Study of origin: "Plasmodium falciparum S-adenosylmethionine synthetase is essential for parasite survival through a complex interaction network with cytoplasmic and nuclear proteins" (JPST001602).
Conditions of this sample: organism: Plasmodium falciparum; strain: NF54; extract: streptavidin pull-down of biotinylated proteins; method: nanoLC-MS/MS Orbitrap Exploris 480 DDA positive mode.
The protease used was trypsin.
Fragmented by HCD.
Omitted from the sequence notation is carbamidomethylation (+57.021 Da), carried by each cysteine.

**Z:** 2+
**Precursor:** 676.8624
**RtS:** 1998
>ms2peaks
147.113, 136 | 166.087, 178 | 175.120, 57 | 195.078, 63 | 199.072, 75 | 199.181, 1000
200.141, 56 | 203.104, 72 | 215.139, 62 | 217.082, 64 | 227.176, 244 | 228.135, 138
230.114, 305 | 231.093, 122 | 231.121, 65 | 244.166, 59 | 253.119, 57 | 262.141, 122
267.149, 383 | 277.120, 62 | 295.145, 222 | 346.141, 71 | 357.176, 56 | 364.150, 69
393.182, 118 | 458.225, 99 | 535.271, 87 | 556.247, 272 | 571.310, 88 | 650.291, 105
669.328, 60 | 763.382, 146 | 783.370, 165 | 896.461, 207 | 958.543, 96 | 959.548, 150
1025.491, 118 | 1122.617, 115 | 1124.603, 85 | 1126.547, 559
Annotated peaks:
* 147.113 = y1
* 262.141 = y2
* 393.182 = y3
* 556.247 = y4
* 669.328 = y5
* 783.370 = y6
* 896.461 = y7
* 1025.491 = y8
* 1126.547 = y9
* 227.176 = b2
* 199.181 = a2
* 200.141 = int(IN-CO)
* 215.139 = int(IT)
* 228.135 = int(IN)
* 357.176 = int(EIN)
* 458.225 = int(TEIN)
Match: LITEINIYMDK, 99%
Mods: none; Formula: C61H101N13O19S; Monoisotopic mass: 1351.7057 Da; Precursor mass error: +3.3 ppm; Intensity explained: 55%; Bonds covered: 9 of 10; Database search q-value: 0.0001; Precursor neutral mass: 1351.710 Da